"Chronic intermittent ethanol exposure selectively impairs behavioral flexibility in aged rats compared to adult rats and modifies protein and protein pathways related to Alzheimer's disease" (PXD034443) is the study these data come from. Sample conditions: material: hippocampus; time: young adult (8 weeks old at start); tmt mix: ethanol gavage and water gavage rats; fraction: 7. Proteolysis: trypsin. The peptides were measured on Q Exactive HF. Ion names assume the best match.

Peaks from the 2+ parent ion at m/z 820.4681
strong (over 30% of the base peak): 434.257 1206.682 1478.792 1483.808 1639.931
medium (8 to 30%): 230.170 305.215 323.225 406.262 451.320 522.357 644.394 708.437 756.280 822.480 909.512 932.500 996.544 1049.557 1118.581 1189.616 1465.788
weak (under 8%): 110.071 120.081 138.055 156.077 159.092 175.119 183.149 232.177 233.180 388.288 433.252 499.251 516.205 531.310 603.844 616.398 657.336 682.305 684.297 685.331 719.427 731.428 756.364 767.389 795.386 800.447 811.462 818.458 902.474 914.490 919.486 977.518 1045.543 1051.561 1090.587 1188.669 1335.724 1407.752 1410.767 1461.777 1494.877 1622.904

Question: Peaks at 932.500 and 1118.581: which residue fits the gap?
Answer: The spacing comes out at 186.081. That corresponds to tryptophan (W), residue mass 186.079.

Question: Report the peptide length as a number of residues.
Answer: 9 residues in total.

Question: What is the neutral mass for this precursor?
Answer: The expression (m/z − 1.00728) × 2 evaluates to 1638.922 Da.

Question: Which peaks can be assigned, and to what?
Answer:
159.092,immonium W
305.215,tag ion
406.262,a_1
434.257,b_1
451.320,y_1
499.251,internal PLSSN
522.357,y_2
531.310,b_2
603.844,y_8^2
616.398,a_3
644.394,b_3
685.331,internal PLSSNW
708.437,y_3
731.428,b_4
800.447,b_5-H2O
811.462,parent-H2O^2
818.458,b_5
822.480,y_4
909.512,y_5
914.490,b_6-H2O
932.500,b_6
996.544,y_6
1090.587,a_7
1118.581,b_7
1188.669,y_8-H2O
1189.616,b_8
1206.682,y_8
1639.931,parent

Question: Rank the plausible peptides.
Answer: (+304.21)-EPLSSNWAK(+304.21)
Match probability: 99%
Not ruled out: none in contention

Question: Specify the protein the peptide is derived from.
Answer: Kinesin-like protein KIF1B (Kif1b, O88658), residues 1712 to 1720; the same sequence is also encoded elsewhere (other genes: 2).

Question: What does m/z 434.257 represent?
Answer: m/z 434.257, ion b_1, the first residue (E), charge 1+.

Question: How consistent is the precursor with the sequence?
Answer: Using the theoretical m/z of 820.4686, one obtains an error of -0.6 ppm.

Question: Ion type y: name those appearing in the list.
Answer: y1, y2, y3, y4, y5, y6 and y8.